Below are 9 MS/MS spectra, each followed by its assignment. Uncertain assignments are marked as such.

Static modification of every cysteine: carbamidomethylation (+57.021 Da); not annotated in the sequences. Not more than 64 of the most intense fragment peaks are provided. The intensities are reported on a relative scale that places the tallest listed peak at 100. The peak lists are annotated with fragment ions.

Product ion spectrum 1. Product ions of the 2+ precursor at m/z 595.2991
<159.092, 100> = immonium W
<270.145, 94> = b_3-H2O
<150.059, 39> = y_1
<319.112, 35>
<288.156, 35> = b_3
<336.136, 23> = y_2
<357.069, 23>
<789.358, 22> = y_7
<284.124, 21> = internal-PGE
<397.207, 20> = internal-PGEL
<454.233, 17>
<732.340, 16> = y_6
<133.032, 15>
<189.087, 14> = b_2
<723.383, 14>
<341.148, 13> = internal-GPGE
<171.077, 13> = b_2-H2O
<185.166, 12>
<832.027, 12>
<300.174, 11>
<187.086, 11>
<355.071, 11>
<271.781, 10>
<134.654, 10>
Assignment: STVIGPGELWM
Assignment confidence: very high
Could also be: none
Modified residues: none; Molecular formula: C54H84N12O16S; Intensity explained: 69%; Bond coverage: 6 of 10; Neutral mass: 1188.584 Da

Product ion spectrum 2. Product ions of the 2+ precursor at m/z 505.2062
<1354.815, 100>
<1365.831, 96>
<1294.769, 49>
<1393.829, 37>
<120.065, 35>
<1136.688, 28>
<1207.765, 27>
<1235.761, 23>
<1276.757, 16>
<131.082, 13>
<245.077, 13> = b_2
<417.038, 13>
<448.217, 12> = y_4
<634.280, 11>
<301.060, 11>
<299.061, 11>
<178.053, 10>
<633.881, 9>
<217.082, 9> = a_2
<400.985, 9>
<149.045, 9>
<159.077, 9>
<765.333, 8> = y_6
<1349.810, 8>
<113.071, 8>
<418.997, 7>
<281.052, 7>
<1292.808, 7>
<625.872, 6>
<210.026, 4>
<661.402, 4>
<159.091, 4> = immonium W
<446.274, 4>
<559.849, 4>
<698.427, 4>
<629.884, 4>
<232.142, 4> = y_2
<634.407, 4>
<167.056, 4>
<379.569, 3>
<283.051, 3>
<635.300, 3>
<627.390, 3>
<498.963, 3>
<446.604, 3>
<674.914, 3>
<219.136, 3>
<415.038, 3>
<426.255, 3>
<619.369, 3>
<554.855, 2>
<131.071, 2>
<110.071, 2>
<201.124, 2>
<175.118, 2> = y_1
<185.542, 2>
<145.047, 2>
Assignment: DEMWSEGR
Assignment confidence: low
Could also be: none
Neutral mass: 1008.398 Da

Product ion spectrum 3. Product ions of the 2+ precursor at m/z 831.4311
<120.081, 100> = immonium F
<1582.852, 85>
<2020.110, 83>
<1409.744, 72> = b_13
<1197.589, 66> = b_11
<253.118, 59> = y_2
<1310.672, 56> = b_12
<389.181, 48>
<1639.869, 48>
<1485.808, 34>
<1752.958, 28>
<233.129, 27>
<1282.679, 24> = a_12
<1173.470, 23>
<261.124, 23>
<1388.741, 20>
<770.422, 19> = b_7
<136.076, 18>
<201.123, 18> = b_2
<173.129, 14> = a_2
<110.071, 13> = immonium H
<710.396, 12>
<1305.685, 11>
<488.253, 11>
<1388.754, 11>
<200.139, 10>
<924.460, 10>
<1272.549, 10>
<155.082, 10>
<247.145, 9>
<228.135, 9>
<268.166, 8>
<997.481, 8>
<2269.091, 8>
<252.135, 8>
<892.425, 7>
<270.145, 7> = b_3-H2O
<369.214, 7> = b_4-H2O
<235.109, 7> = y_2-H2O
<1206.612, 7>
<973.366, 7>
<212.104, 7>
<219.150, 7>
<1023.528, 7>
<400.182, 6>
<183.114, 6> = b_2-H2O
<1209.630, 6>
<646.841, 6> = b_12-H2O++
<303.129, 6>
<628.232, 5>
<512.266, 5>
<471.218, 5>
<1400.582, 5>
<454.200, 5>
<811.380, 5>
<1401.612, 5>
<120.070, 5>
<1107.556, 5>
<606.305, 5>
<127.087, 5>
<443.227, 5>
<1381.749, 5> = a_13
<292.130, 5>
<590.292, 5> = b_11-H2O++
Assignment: VTSVVFHPSQDLVFS
Assignment confidence: high
Could also be: none
Modified residues: none; Molecular formula: C77H116N18O23; Intensity explained: 41%; Bond coverage: 5 of 14; Neutral mass: 1660.848 Da

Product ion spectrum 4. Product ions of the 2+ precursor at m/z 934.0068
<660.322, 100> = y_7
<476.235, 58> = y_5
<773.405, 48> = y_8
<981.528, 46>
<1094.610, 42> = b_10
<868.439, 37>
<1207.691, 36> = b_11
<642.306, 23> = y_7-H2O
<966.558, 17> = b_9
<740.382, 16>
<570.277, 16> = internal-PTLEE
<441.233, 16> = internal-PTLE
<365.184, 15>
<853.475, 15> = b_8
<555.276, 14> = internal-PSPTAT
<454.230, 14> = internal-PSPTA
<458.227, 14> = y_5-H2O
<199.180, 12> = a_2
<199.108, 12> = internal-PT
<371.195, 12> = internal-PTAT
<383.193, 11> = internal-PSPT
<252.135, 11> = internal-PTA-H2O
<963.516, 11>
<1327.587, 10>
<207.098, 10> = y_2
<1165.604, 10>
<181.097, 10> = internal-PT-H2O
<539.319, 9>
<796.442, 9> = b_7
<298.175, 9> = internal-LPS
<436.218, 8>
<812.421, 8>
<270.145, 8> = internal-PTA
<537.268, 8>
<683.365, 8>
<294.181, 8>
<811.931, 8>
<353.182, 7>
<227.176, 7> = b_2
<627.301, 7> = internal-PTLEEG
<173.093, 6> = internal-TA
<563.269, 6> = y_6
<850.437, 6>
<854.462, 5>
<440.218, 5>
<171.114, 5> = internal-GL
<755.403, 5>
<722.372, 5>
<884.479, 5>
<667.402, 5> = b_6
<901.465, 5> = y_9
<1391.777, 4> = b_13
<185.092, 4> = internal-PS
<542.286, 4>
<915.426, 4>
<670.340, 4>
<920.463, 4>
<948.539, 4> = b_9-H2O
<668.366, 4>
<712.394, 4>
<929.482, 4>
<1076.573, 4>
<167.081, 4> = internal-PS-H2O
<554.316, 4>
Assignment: IIPTLEEGLQLPSPTATS
Assignment confidence: very high
Could also be: none
Modified residues: none; Molecular formula: C83H139N19O29; Intensity explained: 68%; Bond coverage: 10 of 17; Neutral mass: 1865.999 Da

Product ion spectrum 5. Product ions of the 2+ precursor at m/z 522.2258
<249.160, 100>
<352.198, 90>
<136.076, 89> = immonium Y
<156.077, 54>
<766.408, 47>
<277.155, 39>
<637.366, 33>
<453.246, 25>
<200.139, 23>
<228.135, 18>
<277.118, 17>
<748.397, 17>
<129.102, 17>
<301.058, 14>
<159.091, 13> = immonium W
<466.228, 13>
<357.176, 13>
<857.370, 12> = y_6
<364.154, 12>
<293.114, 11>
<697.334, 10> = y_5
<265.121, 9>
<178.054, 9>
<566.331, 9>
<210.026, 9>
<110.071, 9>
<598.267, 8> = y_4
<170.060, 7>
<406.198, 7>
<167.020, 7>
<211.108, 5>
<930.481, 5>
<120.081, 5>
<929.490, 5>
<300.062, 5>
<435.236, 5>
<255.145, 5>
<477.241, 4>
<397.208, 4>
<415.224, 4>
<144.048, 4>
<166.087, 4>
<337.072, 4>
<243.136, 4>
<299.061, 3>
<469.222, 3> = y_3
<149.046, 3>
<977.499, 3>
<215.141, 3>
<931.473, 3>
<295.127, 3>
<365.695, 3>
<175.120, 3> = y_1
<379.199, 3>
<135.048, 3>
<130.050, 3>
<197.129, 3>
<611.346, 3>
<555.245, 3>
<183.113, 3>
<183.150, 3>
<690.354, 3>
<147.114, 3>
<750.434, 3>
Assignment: WCVEYMR
Assignment confidence: moderate
Could also be: none
Neutral mass: 1042.437 Da

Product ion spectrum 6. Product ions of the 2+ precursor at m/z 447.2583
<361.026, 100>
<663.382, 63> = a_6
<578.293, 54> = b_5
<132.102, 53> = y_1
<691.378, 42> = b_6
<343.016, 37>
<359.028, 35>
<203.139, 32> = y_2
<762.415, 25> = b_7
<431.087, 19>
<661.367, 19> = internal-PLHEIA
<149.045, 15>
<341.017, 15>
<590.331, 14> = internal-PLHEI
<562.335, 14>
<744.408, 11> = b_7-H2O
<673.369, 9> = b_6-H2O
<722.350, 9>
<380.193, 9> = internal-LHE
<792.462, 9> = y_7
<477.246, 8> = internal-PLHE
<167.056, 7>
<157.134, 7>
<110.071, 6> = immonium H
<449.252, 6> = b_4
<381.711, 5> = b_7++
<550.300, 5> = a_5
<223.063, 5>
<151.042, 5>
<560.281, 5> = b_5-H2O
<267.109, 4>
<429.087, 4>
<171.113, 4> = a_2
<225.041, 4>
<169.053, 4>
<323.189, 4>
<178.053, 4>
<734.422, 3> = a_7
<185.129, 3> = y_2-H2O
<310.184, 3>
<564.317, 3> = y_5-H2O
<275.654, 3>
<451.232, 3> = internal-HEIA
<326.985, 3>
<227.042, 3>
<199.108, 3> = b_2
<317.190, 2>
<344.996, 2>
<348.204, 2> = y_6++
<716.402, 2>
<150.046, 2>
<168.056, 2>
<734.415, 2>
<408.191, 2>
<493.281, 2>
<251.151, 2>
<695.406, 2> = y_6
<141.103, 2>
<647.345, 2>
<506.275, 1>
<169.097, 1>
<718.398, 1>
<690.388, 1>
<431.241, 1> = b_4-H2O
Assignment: TPLHEIAL
Assignment confidence: very high
Could also be: none
Modified residues: none; Molecular formula: C41H68N10O12; Intensity explained: 55%; Bond coverage: 6 of 7; Neutral mass: 892.502 Da

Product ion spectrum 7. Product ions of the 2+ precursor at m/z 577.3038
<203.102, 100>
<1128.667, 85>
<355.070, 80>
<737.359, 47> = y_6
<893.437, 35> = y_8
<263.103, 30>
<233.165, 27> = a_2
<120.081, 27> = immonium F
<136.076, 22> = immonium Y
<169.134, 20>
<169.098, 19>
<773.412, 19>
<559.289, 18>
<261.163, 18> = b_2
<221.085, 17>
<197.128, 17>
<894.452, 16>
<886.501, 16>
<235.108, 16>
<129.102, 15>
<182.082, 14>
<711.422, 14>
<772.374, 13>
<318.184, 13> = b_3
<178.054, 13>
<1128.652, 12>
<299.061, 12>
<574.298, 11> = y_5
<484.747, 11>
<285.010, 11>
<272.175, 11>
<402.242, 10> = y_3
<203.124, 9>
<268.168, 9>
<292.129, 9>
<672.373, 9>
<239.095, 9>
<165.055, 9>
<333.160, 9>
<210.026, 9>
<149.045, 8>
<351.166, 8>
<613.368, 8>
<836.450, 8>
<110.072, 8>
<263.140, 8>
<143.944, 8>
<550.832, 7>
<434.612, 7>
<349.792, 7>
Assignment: LFGVYGDVQR
Assignment confidence: very high
Could also be: none
Modified residues: none; Molecular formula: C53H80N14O15; Intensity explained: 22%; Bond coverage: 5 of 9; Neutral mass: 1152.593 Da

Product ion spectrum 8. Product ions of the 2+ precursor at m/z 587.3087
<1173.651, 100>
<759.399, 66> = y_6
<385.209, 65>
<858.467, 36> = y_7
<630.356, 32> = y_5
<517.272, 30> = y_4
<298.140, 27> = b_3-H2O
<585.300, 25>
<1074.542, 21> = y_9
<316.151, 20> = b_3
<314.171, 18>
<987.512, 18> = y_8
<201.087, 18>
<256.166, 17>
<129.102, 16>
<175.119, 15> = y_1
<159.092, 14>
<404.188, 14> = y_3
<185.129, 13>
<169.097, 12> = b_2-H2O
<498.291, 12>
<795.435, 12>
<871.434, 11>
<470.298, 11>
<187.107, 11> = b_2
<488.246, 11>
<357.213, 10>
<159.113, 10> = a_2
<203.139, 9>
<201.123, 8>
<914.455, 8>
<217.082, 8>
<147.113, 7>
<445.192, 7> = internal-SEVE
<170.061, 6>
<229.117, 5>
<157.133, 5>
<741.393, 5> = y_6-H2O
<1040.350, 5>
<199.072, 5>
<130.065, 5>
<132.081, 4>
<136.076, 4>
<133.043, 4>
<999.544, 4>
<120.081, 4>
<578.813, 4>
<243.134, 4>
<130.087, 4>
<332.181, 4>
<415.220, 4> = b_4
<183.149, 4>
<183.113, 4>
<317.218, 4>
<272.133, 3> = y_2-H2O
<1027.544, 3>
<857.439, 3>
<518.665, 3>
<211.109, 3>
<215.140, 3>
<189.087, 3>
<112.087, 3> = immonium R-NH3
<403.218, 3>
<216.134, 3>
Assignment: VSEVEIINDR
Assignment confidence: very high
Could also be: none
Modified residues: none; Molecular formula: C49H84N14O19; Intensity explained: 40%; Bond coverage: 8 of 9; Neutral mass: 1172.603 Da

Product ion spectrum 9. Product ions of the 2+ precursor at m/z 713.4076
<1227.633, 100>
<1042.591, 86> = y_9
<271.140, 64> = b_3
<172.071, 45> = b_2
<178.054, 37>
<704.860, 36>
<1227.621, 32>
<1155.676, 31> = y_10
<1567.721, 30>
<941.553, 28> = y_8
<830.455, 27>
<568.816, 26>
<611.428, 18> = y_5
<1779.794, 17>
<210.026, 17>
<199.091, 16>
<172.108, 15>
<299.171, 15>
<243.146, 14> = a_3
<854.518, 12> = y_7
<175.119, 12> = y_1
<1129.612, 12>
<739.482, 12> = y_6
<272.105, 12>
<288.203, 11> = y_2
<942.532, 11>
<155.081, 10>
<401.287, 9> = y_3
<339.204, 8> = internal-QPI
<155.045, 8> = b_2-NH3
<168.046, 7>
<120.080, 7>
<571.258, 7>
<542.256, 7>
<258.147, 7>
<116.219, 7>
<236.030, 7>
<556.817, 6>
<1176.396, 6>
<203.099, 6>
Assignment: GNVITSDQPILLR
Assignment confidence: very high
Could also be: none
Modified residues: none; Molecular formula: C62H108N18O20; Intensity explained: 43%; Bond coverage: 10 of 12; Neutral mass: 1424.801 Da

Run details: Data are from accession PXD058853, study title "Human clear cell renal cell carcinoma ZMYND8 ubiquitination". This one is from Homo sapiens. The study asks how the ubiquitin ligase adaptor SPOP modifies ZMYND8 in clear cell renal cell carcinoma and drives mTOR inhibitor resistance. For this dataset, tagged ZMYND8 was co-expressed with ubiquitin and SPOP in 293T cells and immunopurified (anti-HA or anti-Flag) to map ubiquitination sites. Proteins were digested with trypsin. Measurements were performed with LTQ Orbitrap Elite as the instrument. Fragments with a clear isotope pattern were recalculated as singly charged ions.